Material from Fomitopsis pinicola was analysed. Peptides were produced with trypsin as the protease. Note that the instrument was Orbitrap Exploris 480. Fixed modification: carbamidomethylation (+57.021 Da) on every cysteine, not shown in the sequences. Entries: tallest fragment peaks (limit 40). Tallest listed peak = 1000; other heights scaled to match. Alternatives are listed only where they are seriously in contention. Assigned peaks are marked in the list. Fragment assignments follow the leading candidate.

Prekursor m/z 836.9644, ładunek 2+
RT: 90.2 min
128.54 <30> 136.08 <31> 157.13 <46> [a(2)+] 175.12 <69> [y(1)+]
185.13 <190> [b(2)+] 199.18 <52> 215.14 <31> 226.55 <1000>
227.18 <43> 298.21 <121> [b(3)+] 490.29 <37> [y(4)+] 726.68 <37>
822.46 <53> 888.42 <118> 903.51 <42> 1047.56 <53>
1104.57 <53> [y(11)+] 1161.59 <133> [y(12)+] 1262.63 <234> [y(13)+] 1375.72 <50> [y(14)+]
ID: IALITGGGSGIGWMIAR (probable)
Modifications: none
Calculated mass: 1671.9130 Da
Mass error: +0.7 ppm
Cleavages seen: 7 of 16
Measured neutral mass: 1671.914 Da